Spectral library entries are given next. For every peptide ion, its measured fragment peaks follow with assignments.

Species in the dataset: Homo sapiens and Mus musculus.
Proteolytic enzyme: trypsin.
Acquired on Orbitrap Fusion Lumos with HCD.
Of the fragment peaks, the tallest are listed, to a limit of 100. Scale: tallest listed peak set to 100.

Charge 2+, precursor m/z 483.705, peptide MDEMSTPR
(845.346;3);
(835.361;100) <y7>;
(817.352;8) <y7-H2O>;
(799.339;2);
(791.335;5);
(720.335;92) <y6>;
(702.324;13) <y6-H2O>;
(676.309;5);
(591.292;71) <y5>;
(573.281;2) <y5-H2O>;
(547.266;5);
(546.187;1);
(507.159;4) <b4>;
(475.194;2) <precursor-NH3 2+>;
(474.699;2) <precursor-H2O 2+>;
(467.298;2);
(465.695;2);
(465.216;1);
(460.252;82) <y4>;
(460.215;2);
(459.703;4);
(450.698;1);
(445.139;3);
(442.241;6) <y4-H2O>;
(440.209;2);
(431.160;3);
(424.231;5);
(423.178;1);
(418.129;1);
(416.226;6);
(413.149;10);
(412.231;3);
(407.205;1);
(401.215;2);
(395.138;1);
(376.118;42) <b3>;
(373.220;16) <y3>;
(358.107;6) <b3-H2O>;
(356.194;4) <y3-NH3>;
(355.208;2) <y3-H2O>;
(348.123;4) <a3>;
(338.182;4);
(334.697;2);
(333.656;2);
(330.112;3);
(329.194;4);
(318.155;1);
(312.167;3);
(302.117;2);
(300.119;2);
(282.109;3);
(272.172;31) <y2>;
(271.177;3);
(261.090;2) <internal EM>;
(255.145;38) <y2-NH3>;
(247.075;66) <b2>;
(245.077;20) <internal DE>;
(243.080;2) <internal EM-H2O>;
(233.095;3) <internal EM-CO>;
(230.150;3);
(230.048;2);
(219.080;31) <a2>;
(217.082;6) <internal DE-CO>;
(213.123;2);
(212.139;4);
(202.053;3);
(201.069;28);
(199.071;2);
(197.128;2);
(189.135;5);
(185.092;2);
(185.056;2);
(181.061;2);
(178.219;5);
(175.119;12) <y1>;
(175.090;2);
(174.058;17);
(173.074;1);
(171.076;3);
(169.133;1);
(167.081;4);
(158.092;4) <y1-NH3>;
(156.048;2);
(150.301;1);
(145.061;2);
(143.081;2);
(140.082;3);
(136.076;2);
(131.070;3);
(130.068;2);
(126.055;8);
(125.071;2);
(116.071;2);
(115.086;2);
(114.055;2);
(112.087;1) <immonium R-NH3>;
(110.071;2);
(108.044;1);
(104.053;38) <immonium M>;
(102.055;3) <immonium E>
Match probability: 0.99